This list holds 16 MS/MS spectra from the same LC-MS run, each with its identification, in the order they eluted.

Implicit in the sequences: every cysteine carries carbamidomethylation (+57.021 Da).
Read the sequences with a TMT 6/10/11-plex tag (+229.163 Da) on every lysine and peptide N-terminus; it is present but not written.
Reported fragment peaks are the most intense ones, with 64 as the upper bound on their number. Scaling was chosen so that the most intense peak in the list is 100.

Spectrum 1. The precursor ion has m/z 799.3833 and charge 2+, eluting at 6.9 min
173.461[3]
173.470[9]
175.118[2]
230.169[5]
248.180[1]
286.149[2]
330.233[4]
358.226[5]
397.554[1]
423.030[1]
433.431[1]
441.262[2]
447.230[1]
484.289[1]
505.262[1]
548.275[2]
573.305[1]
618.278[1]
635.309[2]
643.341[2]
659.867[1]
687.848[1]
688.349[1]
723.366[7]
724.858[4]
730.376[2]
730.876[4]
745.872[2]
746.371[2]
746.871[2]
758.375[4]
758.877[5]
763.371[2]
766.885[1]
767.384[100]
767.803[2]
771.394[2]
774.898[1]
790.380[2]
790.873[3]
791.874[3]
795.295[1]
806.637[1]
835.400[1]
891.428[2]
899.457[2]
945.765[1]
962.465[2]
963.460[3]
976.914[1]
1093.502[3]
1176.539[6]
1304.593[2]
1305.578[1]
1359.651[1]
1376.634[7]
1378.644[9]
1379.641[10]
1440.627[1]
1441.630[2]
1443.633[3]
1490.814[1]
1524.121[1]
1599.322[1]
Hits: {"QM[+15.9949]MAQQSTGSGAR": "probable"}
Theoretical neutral mass: 1596.7551 Da; Protein: Uncharacterized protein (CTHT_0052210, G0SDL5); Location: 88-100; Order not shown by the fragments: G9-A12
Interpreted peaks: 175.12 -> y1, 447.23 -> y5, 548.28 -> y6, 635.31 -> y7, 763.37 -> y8, 891.43 -> y9, 962.47 -> y10, 1093.50 -> y11, 358.23 -> b1, 505.26 -> b2, 835.40 -> b5, 963.46 -> b6, 286.15 -> y3-NH3, 618.28 -> y7-NH3, 1176.54 -> y12-CH4SO, 441.26 -> b2-CH4SO, 643.34 -> b4-CH4SO, 899.46 -> b6-CH4SO, 1359.65 -> b12-CH4SO, 330.23 -> a1, 767.38 -> p-CH4SO++, 790.38 -> p-H2O++, 790.87 -> p-NH3++, 230.17 -> intact tag

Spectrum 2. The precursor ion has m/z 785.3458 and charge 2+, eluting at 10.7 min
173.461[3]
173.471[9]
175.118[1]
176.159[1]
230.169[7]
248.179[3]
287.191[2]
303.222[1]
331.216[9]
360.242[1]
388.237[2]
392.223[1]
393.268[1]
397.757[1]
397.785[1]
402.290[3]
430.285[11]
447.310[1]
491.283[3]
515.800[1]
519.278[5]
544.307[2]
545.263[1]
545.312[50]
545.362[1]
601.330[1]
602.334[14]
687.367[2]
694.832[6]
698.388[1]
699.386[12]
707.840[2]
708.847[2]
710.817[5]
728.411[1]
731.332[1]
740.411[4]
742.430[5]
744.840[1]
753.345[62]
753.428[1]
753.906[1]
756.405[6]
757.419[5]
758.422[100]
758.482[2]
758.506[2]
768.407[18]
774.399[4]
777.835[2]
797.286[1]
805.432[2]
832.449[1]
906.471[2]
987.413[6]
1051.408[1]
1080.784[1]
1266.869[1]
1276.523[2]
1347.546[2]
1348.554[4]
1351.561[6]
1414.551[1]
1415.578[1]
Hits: {"GTMPASPCGM[+15.9949]CR": "probable"}
Theoretical neutral mass: 1568.6771 Da; Protein: Cytidine deaminase (CTHT_0057810, G0SCN0); Location: 125-136; Order not shown by the fragments: P4-A5, P7-C11
Interpreted peaks: 175.12 -> y1, 1051.41 -> y9, 287.19 -> b1, 388.24 -> b2, 519.28 -> b3, 687.37 -> b5, 774.40 -> b6, 987.41 -> y9-CH4SO, 360.24 -> a2, 491.28 -> a3, 753.35 -> p-CH4SO++, 230.17 -> intact tag

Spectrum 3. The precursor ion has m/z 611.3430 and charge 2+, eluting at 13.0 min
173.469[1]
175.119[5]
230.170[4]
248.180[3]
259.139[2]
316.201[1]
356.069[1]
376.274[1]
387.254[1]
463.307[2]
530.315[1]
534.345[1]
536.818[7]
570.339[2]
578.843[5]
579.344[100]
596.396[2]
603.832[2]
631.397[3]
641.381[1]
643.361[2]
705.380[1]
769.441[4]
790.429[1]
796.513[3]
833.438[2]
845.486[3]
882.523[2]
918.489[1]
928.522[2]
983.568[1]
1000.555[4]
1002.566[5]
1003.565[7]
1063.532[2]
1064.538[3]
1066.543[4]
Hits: {"M[+15.9949]QSLQITR": "probable"}
Theoretical neutral mass: 1220.6750 Da; Protein: Signal recognition particle subunit SRP68 (CTHT_0033730, G0S5V2); Location: 331-338; Order not shown by the fragments: Q2-L4, I6-T7
Interpreted peaks: 175.12 -> y1, 845.49 -> y7, 705.38 -> b4, 833.44 -> b5, 259.14 -> y2-NH3, 641.38 -> b4-CH4SO, 769.44 -> b5-CH4SO, 882.52 -> b6-CH4SO, 928.52 -> b6-H2O, 983.57 -> b7-CH4SO, 579.34 -> p-CH4SO++, 230.17 -> intact tag

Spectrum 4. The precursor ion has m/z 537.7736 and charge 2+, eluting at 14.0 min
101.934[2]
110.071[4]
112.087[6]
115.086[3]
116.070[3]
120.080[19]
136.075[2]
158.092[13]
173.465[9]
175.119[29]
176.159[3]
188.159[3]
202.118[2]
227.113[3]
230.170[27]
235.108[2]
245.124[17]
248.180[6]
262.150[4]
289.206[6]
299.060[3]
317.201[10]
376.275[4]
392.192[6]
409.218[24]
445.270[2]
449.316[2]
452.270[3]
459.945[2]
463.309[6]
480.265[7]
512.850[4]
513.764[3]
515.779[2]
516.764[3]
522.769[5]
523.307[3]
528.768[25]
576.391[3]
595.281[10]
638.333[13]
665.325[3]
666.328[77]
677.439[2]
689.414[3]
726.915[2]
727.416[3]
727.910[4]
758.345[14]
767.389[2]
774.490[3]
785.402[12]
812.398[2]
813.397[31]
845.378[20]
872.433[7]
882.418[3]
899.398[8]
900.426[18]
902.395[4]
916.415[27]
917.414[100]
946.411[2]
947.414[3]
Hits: {"SYGEFSR": "probable"}
Theoretical neutral mass: 1073.5345 Da; Protein: Putative heat shock protein (CTHT_0042100, G0SAF6); Location: 148-154; Order not shown by the fragments: G3-E4
Interpreted peaks: 175.12 -> y1, 262.15 -> y2, 409.22 -> y3, 595.28 -> y5, 758.35 -> y6, 317.20 -> b1, 480.27 -> b2, 666.33 -> b4, 813.40 -> b5, 900.43 -> b6, 158.09 -> y1-NH3, 245.12 -> y2-NH3, 392.19 -> y3-NH3, 882.42 -> b6-H2O, 289.21 -> a1, 452.27 -> a2, 638.33 -> a4, 785.40 -> a5, 872.43 -> a6, 528.77 -> p-H2O++, 235.11 -> int(FS), 112.09 -> imm R-NH3, 120.08 -> imm F, 136.08 -> imm Y, 230.17 -> intact tag

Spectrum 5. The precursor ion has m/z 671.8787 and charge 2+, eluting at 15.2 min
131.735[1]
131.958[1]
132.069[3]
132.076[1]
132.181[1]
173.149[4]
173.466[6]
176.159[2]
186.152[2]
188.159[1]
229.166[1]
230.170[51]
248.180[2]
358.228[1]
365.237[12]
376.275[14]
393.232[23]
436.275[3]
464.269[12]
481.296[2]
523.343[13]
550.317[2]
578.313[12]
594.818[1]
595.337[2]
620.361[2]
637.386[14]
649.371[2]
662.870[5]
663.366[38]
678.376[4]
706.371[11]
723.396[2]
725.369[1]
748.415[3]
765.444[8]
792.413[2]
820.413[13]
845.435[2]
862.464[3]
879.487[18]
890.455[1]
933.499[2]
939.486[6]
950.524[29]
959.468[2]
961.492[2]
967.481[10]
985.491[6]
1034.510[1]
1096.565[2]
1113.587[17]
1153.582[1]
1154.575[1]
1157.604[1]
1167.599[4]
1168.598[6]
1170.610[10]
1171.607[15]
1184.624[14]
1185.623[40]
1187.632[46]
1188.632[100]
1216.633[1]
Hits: {"YANQNFK": "secure"}
Theoretical neutral mass: 1341.7447 Da; Protein: CoA-binding domain-containing protein (CTHT_0036710, G0S7L1); Location: 99-105; Order not shown by the fragments: none
Interpreted peaks: 376.28 -> y1, 523.34 -> y2, 637.39 -> y3, 765.44 -> y4, 879.49 -> y5, 950.52 -> y6, 393.23 -> b1, 464.27 -> b2, 578.31 -> b3, 706.37 -> b4, 820.41 -> b5, 967.48 -> b6, 620.36 -> y3-NH3, 748.42 -> y4-NH3, 862.46 -> y5-NH3, 933.50 -> y6-NH3, 365.24 -> a1, 436.28 -> a2, 550.32 -> a3, 678.38 -> a4, 939.49 -> a6, 662.87 -> p-H2O++, 663.37 -> p-NH3++, 230.17 -> intact tag

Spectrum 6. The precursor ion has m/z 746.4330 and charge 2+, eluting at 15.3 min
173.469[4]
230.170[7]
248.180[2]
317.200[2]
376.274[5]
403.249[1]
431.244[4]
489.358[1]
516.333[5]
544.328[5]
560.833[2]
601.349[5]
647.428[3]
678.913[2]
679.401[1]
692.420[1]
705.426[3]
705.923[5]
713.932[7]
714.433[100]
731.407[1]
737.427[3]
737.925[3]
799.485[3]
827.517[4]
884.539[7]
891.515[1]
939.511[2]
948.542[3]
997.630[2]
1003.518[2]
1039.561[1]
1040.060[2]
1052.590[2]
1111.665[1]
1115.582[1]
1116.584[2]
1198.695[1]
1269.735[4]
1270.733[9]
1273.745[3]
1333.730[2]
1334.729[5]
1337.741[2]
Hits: {"SNLGPM[+15.9949]GTIK": "secure"}
Theoretical neutral mass: 1490.8532 Da; Protein: T-complex protein 1 subunit zeta (CTHT_0019120, G0S2Z9); Location: 36-45; Order not shown by the fragments: P5-M6, G7-T8
Interpreted peaks: 376.27 -> y1, 489.36 -> y2, 647.43 -> y4, 891.52 -> y6, 948.54 -> y7, 317.20 -> b1, 431.24 -> b2, 544.33 -> b3, 601.35 -> b4, 1116.58 -> b9, 827.52 -> y6-CH4SO, 884.54 -> y7-CH4SO, 1111.67 -> y9-CH4SO, 939.51 -> b8-CH4SO, 1052.59 -> b9-CH4SO, 403.25 -> a2, 516.33 -> a3, 714.43 -> p-CH4SO++, 737.43 -> p-H2O++, 737.93 -> p-NH3++, 230.17 -> intact tag

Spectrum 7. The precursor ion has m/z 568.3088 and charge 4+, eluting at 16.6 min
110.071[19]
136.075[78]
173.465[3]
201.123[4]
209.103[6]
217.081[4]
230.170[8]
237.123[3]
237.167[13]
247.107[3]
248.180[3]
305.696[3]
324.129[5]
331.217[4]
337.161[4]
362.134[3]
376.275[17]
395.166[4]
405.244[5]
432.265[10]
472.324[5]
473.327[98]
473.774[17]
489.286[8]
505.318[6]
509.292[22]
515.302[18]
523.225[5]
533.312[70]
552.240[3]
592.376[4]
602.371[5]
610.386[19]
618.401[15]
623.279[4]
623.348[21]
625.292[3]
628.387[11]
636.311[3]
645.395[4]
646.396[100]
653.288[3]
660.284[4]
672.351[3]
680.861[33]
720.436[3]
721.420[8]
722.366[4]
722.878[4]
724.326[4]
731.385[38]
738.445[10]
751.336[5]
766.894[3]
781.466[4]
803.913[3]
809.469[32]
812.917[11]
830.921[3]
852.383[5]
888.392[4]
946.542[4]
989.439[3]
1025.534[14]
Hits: {"TTTLYTDIDAHAQHPK": "secure"}
Theoretical neutral mass: 2269.2108 Da; Protein: Acetyl-CoA hydrolase (CTHT_0015140, G0S1X1); Location: 720-735; Order not shown by the fragments: Y5-T6, I8-D9
Interpreted peaks: 376.28 -> y1, 473.33 -> y2, 237.17 -> y2++, 610.39 -> y3, 305.70 -> y3++, 738.45 -> y4, 405.24 -> y5++, 946.54 -> y6, 473.77 -> y6++, 509.29 -> y7++, 623.35 -> y9++, 680.86 -> y10++, 812.92 -> y12++, 331.22 -> b1, 432.27 -> b2, 533.31 -> b3, 646.40 -> b4, 1025.53 -> b7, 766.89 -> b12++, 830.92 -> b13++, 592.38 -> y3-H2O, 720.44 -> y4-H2O, 721.42 -> y4-NH3, 672.35 -> y10-NH3++, 722.88 -> y11-NH3++, 803.91 -> y12-H2O++, 515.30 -> b3-H2O, 628.39 -> b4-H2O, 722.37 -> b11-H2O++, 505.32 -> a3, 618.40 -> a4, 209.10 -> int(AH), 217.08 -> int(TD), 324.13 -> int(DAH), 337.16 -> int(HAQ), 395.17 -> int(DAHA), 110.07 -> imm H, 136.08 -> imm Y, 230.17 -> intact tag

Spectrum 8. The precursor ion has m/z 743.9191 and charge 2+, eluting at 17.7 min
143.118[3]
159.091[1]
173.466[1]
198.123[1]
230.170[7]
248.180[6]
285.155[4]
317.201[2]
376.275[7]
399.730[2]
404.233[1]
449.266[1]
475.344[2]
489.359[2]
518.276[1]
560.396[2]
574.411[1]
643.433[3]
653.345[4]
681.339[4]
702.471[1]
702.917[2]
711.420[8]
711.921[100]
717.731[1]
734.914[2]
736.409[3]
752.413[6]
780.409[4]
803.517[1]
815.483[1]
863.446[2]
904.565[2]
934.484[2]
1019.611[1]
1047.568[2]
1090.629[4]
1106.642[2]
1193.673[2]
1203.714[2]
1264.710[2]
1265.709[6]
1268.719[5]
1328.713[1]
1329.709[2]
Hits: {"SSGGYVM[+15.9949]ALK": "probable"}
Theoretical neutral mass: 1485.8267 Da; Protein: Isocitrate dehydrogenase [NADP] (CTHT_0046180, G0S9K2); Location: 329-338; Order not shown by the fragments: none
Interpreted peaks: 376.28 -> y1, 489.36 -> y2, 560.40 -> y3, 317.20 -> b1, 404.23 -> b2, 518.28 -> b4, 681.34 -> b5, 780.41 -> b6, 643.43 -> y4-CH4SO, 1019.61 -> y8-CH4SO, 1106.64 -> y9-CH4SO, 863.45 -> b7-CH4SO, 934.48 -> b8-CH4SO, 1047.57 -> b9-CH4SO, 653.35 -> a5, 752.41 -> a6, 711.92 -> p-CH4SO++, 734.91 -> p-H2O++, 230.17 -> intact tag

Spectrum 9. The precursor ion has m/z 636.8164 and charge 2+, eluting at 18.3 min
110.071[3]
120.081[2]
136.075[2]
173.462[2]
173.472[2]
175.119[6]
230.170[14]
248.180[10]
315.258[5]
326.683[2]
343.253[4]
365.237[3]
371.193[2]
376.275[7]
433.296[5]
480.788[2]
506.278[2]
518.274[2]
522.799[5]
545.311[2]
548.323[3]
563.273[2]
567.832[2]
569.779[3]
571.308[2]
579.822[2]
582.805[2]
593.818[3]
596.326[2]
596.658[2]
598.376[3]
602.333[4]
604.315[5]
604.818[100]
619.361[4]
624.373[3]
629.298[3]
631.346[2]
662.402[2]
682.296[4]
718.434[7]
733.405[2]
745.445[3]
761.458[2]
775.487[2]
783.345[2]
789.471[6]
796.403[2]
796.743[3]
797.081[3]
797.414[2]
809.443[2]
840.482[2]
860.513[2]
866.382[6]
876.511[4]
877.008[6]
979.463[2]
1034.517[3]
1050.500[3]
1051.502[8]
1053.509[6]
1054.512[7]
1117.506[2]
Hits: {"LM[+15.9949]TAFCER": "probable"}
Theoretical neutral mass: 1271.6205 Da; Protein: Ubiquitin-like protein (CTHT_0059470, G0SER8); Location: 150-157; Order not shown by the fragments: A4-F5, C6-E7
Interpreted peaks: 175.12 -> y1, 682.30 -> y5, 783.35 -> y6, 343.25 -> b1, 809.44 -> b5, 866.38 -> y7-CH4SO, 598.38 -> b4-CH4SO, 745.45 -> b5-CH4SO, 1034.52 -> b7-CH4SO, 315.26 -> a1, 604.82 -> p-CH4SO++, 120.08 -> imm F, 230.17 -> intact tag

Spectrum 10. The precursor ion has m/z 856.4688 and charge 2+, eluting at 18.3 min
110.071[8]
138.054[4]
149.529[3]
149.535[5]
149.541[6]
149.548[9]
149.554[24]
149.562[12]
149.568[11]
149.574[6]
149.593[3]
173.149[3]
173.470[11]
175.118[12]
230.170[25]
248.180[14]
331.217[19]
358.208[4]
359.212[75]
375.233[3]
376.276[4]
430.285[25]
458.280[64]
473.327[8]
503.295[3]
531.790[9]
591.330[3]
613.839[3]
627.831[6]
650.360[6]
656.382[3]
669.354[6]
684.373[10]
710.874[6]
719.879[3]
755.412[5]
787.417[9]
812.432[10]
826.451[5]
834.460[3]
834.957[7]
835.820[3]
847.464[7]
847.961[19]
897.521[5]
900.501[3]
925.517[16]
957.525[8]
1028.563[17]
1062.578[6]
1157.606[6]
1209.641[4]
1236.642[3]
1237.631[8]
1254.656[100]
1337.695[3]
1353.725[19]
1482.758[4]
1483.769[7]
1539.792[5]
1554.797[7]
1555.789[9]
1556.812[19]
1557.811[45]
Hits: {"EVPEAGIHFQTVR": "secure"}
Theoretical neutral mass: 1710.9256 Da; Protein: D-amino-acid oxidase-like protein (CTHT_0037050, G0S7P3); Location: 76-88; Order not shown by the fragments: none
Interpreted peaks: 175.12 -> y1, 375.23 -> y3, 503.30 -> y4, 650.36 -> y5, 787.42 -> y6, 900.50 -> y7, 957.53 -> y8, 1028.56 -> y9, 1157.61 -> y10, 1254.66 -> y11, 627.83 -> y11++, 1353.73 -> y12, 359.21 -> b1, 458.28 -> b2, 684.37 -> b4, 755.41 -> b5, 812.43 -> b6, 925.52 -> b7, 1062.58 -> b8, 531.79 -> b8++, 1209.64 -> b9, 1337.70 -> b10, 669.35 -> b10++, 719.88 -> b11++, 358.21 -> y3-NH3, 1236.64 -> y11-H2O, 1237.63 -> y11-NH3, 710.87 -> b11-H2O++, 331.22 -> a1, 430.29 -> a2, 656.38 -> a4, 897.52 -> a7, 847.46 -> p-H2O++, 847.96 -> p-NH3++, 110.07 -> imm H, 230.17 -> intact tag

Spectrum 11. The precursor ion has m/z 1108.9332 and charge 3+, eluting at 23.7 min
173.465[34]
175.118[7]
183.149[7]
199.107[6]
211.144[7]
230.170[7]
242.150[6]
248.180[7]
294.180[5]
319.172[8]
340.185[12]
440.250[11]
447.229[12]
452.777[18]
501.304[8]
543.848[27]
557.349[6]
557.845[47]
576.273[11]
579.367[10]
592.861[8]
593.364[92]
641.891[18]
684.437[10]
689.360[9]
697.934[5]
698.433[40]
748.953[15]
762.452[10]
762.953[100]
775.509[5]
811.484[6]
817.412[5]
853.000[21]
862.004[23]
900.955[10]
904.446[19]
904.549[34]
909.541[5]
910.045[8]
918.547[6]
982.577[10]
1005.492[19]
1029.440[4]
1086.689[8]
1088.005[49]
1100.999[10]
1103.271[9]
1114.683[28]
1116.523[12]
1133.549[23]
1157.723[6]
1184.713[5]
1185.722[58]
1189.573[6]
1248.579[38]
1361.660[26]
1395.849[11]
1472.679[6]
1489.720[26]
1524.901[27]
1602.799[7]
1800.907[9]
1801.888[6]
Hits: {"STKEPIAPIEPTIQLDQTSQLEQSGR": "secure"}
Theoretical neutral mass: 3323.7978 Da; Protein: Uncharacterized protein (CTHT_0012200, G0S135); Location: 97-122; Order not shown by the fragments: S1-K3, S24-G25
Interpreted peaks: 175.12 -> y1, 319.17 -> y3, 447.23 -> y4, 576.27 -> y5, 689.36 -> y6, 817.41 -> y7, 904.45 -> y8, 1005.49 -> y9, 1133.55 -> y10, 1248.58 -> y11, 1361.66 -> y12, 1489.72 -> y13, 1602.80 -> y14, 1800.91 -> y16, 900.96 -> y16++, 775.51 -> b3, 904.55 -> b4, 452.78 -> b4++, 501.30 -> b5++, 1114.68 -> b6, 557.85 -> b6++, 1185.72 -> b7, 593.36 -> b7++, 641.89 -> b8++, 1395.85 -> b9, 698.43 -> b9++, 1524.90 -> b10, 762.95 -> b10++, 811.48 -> b11++, 862.00 -> b12++, 918.55 -> b13++, 982.58 -> b14++, 1116.52 -> y10-NH3, 853.00 -> b12-H2O++, 909.54 -> b13-H2O++, 1086.69 -> a6, 1157.72 -> a7, 1103.27 -> p-NH3+++, 183.15 -> int(PI-CO), 199.11 -> int(PT), 211.14 -> int(PI), 242.15 -> int(IQ), 340.19 -> int(EPI), 440.25 -> int(PTIQ), 230.17 -> intact tag, 910.05 -> b13-H2O++ isotope

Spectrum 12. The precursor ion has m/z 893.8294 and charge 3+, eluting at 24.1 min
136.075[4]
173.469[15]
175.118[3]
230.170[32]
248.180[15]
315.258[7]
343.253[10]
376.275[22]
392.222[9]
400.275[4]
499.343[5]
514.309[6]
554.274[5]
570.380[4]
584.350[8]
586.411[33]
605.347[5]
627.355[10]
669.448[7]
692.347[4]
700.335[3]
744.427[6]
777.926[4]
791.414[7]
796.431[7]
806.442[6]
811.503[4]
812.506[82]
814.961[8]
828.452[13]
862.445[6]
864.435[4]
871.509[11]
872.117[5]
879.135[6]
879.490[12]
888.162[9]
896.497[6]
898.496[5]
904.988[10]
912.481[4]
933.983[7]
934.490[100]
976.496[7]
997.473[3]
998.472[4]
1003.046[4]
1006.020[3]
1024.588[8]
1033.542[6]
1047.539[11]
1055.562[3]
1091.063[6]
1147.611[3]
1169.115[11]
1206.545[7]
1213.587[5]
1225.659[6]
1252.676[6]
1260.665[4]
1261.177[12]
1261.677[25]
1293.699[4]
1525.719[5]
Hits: {"IGVAVSDRPEGPFTPDPEPIK": "secure"}
Theoretical neutral mass: 2678.4685 Da; Protein: Xylosidase-like protein (CTHT_0011440, G0S0W1); Location: 108-128; Order not shown by the fragments: S6-D7, P9-E10, G11-F13, P15-D16, P17-E18, P19-I20
Interpreted peaks: 376.28 -> y1, 586.41 -> y3, 812.51 -> y5, 1024.59 -> y7, 904.99 -> y14++, 1006.02 -> y16++, 1055.56 -> y17++, 1091.06 -> y18++, 1169.12 -> y20++, 343.25 -> b1, 400.28 -> b2, 499.34 -> b3, 570.38 -> b4, 669.45 -> b5, 871.51 -> b7, 514.31 -> b8++, 627.36 -> b10++, 777.93 -> b13++, 828.45 -> b14++, 934.49 -> b16++, 1047.54 -> b18++, 1293.70 -> b11-NH3, 315.26 -> a1, 230.17 -> intact tag

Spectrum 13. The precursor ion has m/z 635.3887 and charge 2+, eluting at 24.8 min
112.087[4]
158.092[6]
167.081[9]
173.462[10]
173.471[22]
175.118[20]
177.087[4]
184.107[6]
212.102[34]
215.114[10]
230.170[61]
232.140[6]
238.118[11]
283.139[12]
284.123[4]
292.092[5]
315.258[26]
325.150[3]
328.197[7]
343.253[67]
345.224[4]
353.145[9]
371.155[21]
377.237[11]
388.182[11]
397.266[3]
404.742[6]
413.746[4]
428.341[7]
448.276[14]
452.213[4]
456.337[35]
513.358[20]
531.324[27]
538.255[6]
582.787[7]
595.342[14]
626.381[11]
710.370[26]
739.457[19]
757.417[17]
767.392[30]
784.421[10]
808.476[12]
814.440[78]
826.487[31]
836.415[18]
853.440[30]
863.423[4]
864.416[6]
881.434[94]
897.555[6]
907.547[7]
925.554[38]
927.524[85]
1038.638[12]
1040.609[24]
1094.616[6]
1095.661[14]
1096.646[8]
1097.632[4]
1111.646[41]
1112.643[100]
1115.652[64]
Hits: {"LIGPESVIGR": "secure"}
Theoretical neutral mass: 1268.7655 Da; Protein: Superoxide dismutase [Cu-Zn] (CTHT_0013440, G0S1F8); Location: 107-116; Order not shown by the fragments: P4-E5
Interpreted peaks: 175.12 -> y1, 232.14 -> y2, 345.22 -> y3, 531.32 -> y5, 757.42 -> y7, 814.44 -> y8, 927.52 -> y9, 343.25 -> b1, 456.34 -> b2, 513.36 -> b3, 739.46 -> b5, 826.49 -> b6, 925.55 -> b7, 1038.64 -> b8, 1095.66 -> b9, 158.09 -> y1-NH3, 215.11 -> y2-NH3, 328.20 -> y3-NH3, 808.48 -> b6-H2O, 907.55 -> b7-H2O, 315.26 -> a1, 428.34 -> a2, 897.56 -> a7, 626.38 -> p-H2O++, 284.12 -> int(GPE), 371.16 -> int(GPES), 112.09 -> imm R-NH3, 230.17 -> intact tag

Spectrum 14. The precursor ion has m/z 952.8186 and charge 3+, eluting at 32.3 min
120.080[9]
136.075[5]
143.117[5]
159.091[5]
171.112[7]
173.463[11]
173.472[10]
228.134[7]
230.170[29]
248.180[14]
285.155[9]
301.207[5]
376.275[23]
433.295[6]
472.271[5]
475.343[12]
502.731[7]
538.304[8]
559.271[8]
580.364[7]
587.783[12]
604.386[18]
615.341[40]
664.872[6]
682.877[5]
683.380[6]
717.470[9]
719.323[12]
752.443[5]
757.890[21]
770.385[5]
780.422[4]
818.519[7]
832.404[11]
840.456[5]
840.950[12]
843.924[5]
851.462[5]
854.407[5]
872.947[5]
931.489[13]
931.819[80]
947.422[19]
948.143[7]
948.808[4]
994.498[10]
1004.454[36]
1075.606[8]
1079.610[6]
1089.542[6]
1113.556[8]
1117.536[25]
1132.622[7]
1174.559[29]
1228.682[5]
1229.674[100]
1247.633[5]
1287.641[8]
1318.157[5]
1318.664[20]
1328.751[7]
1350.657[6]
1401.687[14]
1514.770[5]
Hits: {"AGFQFAFDTVDREPM[+15.9949]FATFGK": "probable"}
Theoretical neutral mass: 2855.4358 Da; Protein: O-methyltransferase C-terminal domain-containing protein (CTHT_0014040, G0S1L6); Location: 272-292; Order not shown by the fragments: G2-F5, F7-D8, T9-F16, A17-T18
Interpreted peaks: 376.28 -> y1, 433.30 -> y2, 580.36 -> y3, 752.44 -> y5, 301.21 -> b1, 780.42 -> b5, 851.46 -> b6, 1113.56 -> b8, 1079.61 -> y8-CH4SO, 994.50 -> y15-H2O++, 615.34 -> b4-H2O, 931.49 -> p-CH4SO+++, 120.08 -> imm F, 230.17 -> intact tag

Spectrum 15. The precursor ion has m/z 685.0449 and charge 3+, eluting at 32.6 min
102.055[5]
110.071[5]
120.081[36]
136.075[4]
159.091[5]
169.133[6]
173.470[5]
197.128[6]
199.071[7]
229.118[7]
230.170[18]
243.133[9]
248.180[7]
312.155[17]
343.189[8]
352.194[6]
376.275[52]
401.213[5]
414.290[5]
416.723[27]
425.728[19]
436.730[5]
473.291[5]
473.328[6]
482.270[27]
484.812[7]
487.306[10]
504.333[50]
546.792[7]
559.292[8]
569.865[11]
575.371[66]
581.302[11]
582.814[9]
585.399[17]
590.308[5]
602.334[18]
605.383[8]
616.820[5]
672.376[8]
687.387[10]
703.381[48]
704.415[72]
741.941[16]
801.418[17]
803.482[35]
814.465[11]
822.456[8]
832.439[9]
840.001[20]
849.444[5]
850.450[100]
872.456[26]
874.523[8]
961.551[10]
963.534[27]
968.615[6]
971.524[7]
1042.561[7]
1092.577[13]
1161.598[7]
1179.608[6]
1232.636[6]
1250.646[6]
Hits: {"SGVETFLESAVEAQK": "secure"}
Theoretical neutral mass: 2052.1145 Da; Protein: Putative vacuolar protein sorting-associated protein (CTHT_0068290, G0SH11); Location: 524-538; Order not shown by the fragments: S1-V3
Interpreted peaks: 376.28 -> y1, 504.33 -> y2, 575.37 -> y3, 704.42 -> y4, 803.48 -> y5, 874.52 -> y6, 961.55 -> y7, 473.29 -> b3, 602.33 -> b4, 703.38 -> b5, 850.45 -> b6, 963.53 -> b7, 1092.58 -> b8, 1179.61 -> b9, 1250.65 -> b10, 487.31 -> y2-NH3, 687.39 -> y4-NH3, 832.44 -> b6-H2O, 1161.60 -> b9-H2O, 1232.64 -> b10-H2O, 822.46 -> a6, 229.12 -> int(VE), 243.13 -> int(LE), 102.06 -> imm E, 120.08 -> imm F, 230.17 -> intact tag

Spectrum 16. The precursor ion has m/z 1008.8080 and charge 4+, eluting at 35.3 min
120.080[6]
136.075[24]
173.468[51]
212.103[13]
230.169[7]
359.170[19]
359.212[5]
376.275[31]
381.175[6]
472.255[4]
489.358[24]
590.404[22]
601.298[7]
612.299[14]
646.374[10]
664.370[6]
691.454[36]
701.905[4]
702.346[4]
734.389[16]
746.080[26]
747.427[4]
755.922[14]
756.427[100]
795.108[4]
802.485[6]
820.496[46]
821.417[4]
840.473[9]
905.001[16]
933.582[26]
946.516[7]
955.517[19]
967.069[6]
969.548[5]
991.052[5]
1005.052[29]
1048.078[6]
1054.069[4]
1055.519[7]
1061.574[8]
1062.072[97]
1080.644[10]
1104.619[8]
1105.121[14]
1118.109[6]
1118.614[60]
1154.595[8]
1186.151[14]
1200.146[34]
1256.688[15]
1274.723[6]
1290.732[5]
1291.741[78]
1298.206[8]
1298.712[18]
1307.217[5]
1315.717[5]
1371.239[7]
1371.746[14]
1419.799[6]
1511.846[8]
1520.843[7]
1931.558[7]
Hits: {"ELFDSSFVKPAETVNLYLTQPNFLETTLK": "secure"}
Theoretical neutral mass: 4031.2116 Da; Protein: peptidylprolyl isomerase (CTHT_0030680, G0S447); Location: 772-800; Order not shown by the fragments: L2-D4, S6-F7, P10-A11, P21-N22
Interpreted peaks: 376.28 -> y1, 489.36 -> y2, 590.40 -> y3, 691.45 -> y4, 820.50 -> y5, 933.58 -> y6, 1080.64 -> y7, 1291.74 -> y9, 646.37 -> y9++, 1419.80 -> y10, 1520.84 -> y11, 359.21 -> b1, 734.39 -> b4, 821.42 -> b5, 1055.52 -> b7, 1154.60 -> b8, 1511.85 -> b9, 756.43 -> b9++, 840.47 -> b11++, 905.00 -> b12++, 955.52 -> b13++, 1005.05 -> b14++, 1062.07 -> b15++, 1118.61 -> b16++, 1200.15 -> b17++, 1256.69 -> b18++, 1307.22 -> b19++, 1371.24 -> b20++, 802.49 -> y5-H2O, 1274.72 -> y9-NH3, 747.43 -> b9-H2O++, 946.52 -> b13-H2O++, 1298.21 -> b19-H2O++, 212.10 -> int(PN), 359.17 -> int(PNF), 472.26 -> int(PNFL), 601.30 -> int(PNFLE), 612.30 -> int(PAETVN), 702.35 -> int(PNFLET), 120.08 -> imm F, 136.08 -> imm Y, 230.17 -> intact tag, 1298.71 -> b19-H2O++ isotope, 1371.75 -> b20++ isotope

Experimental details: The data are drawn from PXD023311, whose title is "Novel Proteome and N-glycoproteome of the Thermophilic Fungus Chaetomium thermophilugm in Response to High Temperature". Source organism: Thermochaetoides thermophila. Sample conditions: strain: CGMCC 3.17990; material: mycelium; medium: CCM medium; time: 3 days growth; temperature: 30, 50 and 55 °C mixed in one TMT set; fraction: 16. Protease for the digest: trypsin. Spectra were recorded on Q Exactive Plus using HCD fragmentation.